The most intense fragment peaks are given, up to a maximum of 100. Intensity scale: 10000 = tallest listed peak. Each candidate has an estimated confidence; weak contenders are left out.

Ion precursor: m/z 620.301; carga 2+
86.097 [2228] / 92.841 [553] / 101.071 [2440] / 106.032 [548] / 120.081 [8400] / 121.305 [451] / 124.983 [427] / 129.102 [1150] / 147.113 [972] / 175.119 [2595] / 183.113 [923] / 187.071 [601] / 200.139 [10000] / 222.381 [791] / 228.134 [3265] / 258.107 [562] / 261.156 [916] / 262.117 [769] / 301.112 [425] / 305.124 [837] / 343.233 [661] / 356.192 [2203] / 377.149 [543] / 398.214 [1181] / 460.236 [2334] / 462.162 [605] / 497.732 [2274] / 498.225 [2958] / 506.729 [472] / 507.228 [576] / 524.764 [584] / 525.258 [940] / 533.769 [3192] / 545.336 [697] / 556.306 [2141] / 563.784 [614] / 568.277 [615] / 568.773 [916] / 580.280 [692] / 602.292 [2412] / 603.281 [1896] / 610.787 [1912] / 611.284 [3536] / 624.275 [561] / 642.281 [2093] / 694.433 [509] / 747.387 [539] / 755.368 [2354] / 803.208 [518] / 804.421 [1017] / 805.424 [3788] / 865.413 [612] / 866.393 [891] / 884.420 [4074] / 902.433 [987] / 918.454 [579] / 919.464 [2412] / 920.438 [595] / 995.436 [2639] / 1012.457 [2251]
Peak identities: 147.113: y1+; 261.156: y2+; 398.214: y3+; 642.281: y5+; 755.368: y6+; 884.420: y7+; 1012.457: y8+; 506.729: y8++; 228.134: b2+; 356.192: b3+; 129.102: y1-H2O+; 624.275: y5-H2O+; 866.393: y7-H2O+; 995.436: y8-NH3+; 497.732: y8-H2O++; 498.225: y8-NH3++; 200.139: a2+; 258.107: internal QE; 86.097: imm L/I; 101.071: imm Q; 507.228: y8++ 13C
Candidate: NLQEIEDHNK (confidence 0.99)
PTMs: none; Elemental formula: C51H82N16O20; Monoisotopic mass: 1238.5891 Da; Share of listed intensity explained: 46%; Backbone bonds with an ion: 7 of 9; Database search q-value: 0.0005; Protein match: Uncharacterized protein (PSYICH_LOCUS1819, A0A9P0G8H0); Protein positions: 51-60; Organism: Psylliodes chrysocephalus; Measured neutral mass: 1238.587 Da; Order not shown by the fragments: N1-L2, E6-D7

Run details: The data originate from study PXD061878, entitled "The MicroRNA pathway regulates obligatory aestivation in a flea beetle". Taxonomy: Psylliodes chrysocephalus. Sample conditions: material: whole body, adult females (pool of 4). The digestion used trypsin. Note that the data were acquired on Q Exactive with HCD fragmentation.